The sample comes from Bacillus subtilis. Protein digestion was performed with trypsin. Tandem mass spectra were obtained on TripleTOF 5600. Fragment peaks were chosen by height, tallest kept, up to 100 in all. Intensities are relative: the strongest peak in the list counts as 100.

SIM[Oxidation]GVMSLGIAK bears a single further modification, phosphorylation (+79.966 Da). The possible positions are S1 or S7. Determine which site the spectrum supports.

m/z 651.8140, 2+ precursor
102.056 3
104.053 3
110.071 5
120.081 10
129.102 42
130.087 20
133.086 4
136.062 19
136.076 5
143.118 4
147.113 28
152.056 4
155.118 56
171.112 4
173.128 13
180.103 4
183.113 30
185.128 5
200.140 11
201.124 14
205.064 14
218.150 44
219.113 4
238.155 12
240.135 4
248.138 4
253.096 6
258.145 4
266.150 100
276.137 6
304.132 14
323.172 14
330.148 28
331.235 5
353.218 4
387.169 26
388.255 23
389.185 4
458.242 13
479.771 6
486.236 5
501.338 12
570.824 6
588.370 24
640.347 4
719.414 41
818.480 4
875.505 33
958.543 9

The observation of y6 at 588.370, y7 at 719.414 and y9 at 875.505 is consistent with S1 and inconsistent with S7. S1 carries the modification: S[Phospho]IM[Oxidation]GVMSLGIAK.

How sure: 99%
Ion assignments: y1 (147.113); y2 (218.150); y3 (331.235); y4 (388.255); y5 (501.338); y6 (588.370); y7 (719.414); y8 (818.480); y9 (875.505); y1-H2O (129.102); y1-NH3 (130.087); y2-H2O (200.140); y2-NH3 (201.124); y10-CH4SO (958.543); b2-H3PO4 (183.113); b3-H3PO4 (330.148); b4-H3PO4 (387.169); b5-H3PO4 (486.236); a2 (253.096); internal LG-CO (143.118); internal LG (171.112); internal IA (185.128); internal M[Oxidation]G (205.064); internal SLG-H2O (240.135); internal SLG (258.145); internal M[Oxidation]GV (304.132); internal MSLG (389.185); immonium M (104.053)